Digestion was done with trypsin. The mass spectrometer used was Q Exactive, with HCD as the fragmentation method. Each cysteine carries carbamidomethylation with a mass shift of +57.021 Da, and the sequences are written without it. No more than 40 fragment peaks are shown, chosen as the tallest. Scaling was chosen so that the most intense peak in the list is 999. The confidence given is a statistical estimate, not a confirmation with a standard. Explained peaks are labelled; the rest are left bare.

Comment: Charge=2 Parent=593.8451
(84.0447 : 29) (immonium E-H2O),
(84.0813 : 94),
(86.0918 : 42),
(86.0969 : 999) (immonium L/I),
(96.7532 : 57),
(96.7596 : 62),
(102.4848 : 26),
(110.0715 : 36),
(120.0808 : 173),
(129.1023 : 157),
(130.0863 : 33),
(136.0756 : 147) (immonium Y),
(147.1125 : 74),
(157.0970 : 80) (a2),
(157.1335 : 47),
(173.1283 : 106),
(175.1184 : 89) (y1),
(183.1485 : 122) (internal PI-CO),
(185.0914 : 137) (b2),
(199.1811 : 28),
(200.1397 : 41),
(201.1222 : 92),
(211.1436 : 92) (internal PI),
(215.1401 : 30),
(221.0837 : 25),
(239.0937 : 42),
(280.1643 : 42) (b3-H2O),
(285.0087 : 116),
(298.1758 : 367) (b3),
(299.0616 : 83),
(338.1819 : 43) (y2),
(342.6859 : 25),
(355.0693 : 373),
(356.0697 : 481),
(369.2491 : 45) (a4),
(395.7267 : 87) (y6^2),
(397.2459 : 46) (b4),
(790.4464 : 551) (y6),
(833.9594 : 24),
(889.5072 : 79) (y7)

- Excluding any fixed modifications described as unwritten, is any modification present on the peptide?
  No reportable modification.

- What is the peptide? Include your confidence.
  SPIVPLIEYR
Estimated probability: 99%

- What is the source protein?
  Uncharacterized protein (TRIADDRAFT_36897, B3RJ78, Trichoplax adhaerens), residues 45 to 54.

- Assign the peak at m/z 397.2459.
  The ion at m/z 397.2459 is b4, corresponding to the first 4 residues (SPIV), charge 1+.